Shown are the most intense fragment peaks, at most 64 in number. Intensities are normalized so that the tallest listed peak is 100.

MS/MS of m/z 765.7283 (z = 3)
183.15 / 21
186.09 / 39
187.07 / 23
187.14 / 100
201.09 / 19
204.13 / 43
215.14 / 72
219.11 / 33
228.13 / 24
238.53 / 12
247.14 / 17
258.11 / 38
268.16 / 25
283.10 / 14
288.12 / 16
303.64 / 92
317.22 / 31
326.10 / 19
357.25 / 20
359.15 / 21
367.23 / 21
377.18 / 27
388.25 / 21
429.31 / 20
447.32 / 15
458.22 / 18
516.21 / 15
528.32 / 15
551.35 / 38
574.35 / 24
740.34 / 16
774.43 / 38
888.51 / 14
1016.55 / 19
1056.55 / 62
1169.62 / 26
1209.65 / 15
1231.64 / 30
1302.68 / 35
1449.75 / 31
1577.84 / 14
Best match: ITGEAFVQFASQELAEK[Carboxymethyl]ALGK
Match confidence: likely
Precursor neutral mass: 2294.163 Da
Annotated peaks:
ion	m/z
a2	187.14
y2	204.13
b2	215.14
internal GEA	258.11
internal TGE	288.12
y3	317.22
internal TGEA	359.15
y4	388.25
internal SQEL	458.22
y5	574.35
y7	774.43
y9	1016.55
y11	1231.64
y12	1302.68
y13	1449.75

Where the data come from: Organisms in this study: Caenorhabditis elegans and Homo sapiens. The digestion used trypsin. Instrument: Q Exactive HF; fragmentation: HCD.